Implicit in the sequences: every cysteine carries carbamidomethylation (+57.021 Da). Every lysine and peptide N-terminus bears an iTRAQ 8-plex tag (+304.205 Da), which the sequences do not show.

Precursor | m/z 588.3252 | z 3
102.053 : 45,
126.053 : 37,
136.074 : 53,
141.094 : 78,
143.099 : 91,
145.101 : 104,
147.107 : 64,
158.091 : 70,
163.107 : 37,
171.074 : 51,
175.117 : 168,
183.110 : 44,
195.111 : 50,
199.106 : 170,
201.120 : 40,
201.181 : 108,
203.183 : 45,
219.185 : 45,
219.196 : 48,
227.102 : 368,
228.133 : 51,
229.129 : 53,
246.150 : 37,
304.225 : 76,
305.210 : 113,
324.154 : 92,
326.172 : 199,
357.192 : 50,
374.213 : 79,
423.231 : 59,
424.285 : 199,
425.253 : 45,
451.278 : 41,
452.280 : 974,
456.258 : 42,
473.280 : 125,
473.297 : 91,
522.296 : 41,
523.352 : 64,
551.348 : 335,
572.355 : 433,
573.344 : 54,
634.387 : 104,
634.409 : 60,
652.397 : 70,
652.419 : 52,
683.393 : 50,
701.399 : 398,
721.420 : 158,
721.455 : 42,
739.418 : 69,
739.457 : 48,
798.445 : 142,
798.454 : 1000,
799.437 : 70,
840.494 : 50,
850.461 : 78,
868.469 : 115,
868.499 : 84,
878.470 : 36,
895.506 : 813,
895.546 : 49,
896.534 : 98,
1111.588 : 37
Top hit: FVTSEPPEVVQAR (99%)
Modifications: only the fixed ones
Formula: C72[13C]7H127N20[15N]O24
Calculated monoisotopic mass: 1761.9568 Da
Intensity explained: 66%
Protein's organism: Arachis hypogaea
Precursor neutral mass: 1761.954 Da
Residues whose order the peaks leave open: Q11-A12
Fragment matches:
102.053 : 45 [unknown],
126.053 : 37 [unknown],
136.074 : 53 [unknown],
141.094 : 78 [unknown],
143.099 : 91 [unknown],
145.101 : 104 [unknown],
147.107 : 64 [unknown],
158.091 : 70 [y1-17],
163.107 : 37 [unknown],
171.074 : 51 [unknown],
175.117 : 168 [y1],
183.110 : 44 [unknown],
195.111 : 50 [internal PP],
199.106 : 170 [internal EP-28],
201.120 : 40 [unknown],
201.181 : 108 [unknown],
203.183 : 45 [unknown],
219.185 : 45 [unknown],
219.196 : 48 [unknown],
227.102 : 368 [internal EP],
228.133 : 51 [internal VQ],
229.129 : 53 [y2-17],
246.150 : 37 [unknown],
304.225 : 76 [unknown],
305.210 : 113 [whole tag],
324.154 : 92 [internal EPP],
326.172 : 199 [internal PEV],
357.192 : 50 [y3-17],
374.213 : 79 [y3],
423.231 : 59 [unknown],
424.285 : 199 [a1],
425.253 : 45 [unknown],
451.278 : 41 [unknown],
452.280 : 974 [b1],
456.258 : 42 [y4-17],
473.280 : 125 [y4],
473.297 : 91 [unknown],
522.296 : 41 [unknown],
523.352 : 64 [a2],
551.348 : 335 [b2],
572.355 : 433 [y5],
573.344 : 54 [unknown],
634.387 : 104 [b3-18],
634.409 : 60 [unknown],
652.397 : 70 [b3],
652.419 : 52 [unknown],
683.393 : 50 [y6-18],
701.399 : 398 [y6],
721.420 : 158 [b4-18],
721.455 : 42 [unknown],
739.418 : 69 [b4],
739.457 : 48 [unknown],
798.445 : 142 [y7],
798.454 : 1000 [unknown],
799.437 : 70 [unknown],
840.494 : 50 [unknown],
850.461 : 78 [b5-18],
868.469 : 115 [b5],
868.499 : 84 [unknown],
878.470 : 36 [y8-17],
895.506 : 813 [y8],
895.546 : 49 [unknown],
896.534 : 98 [unknown],
1111.588 : 37 [y10]

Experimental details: In terms of species, the sample is from Arachis hypogaea. Recorded for this sample: run type: fraction series; material: shell; extract: high-pH reversed-phase peptide fraction; itraq channels: mixed treatment conditions. Digest: trypsin. The measurements were made on TripleTOF 5600.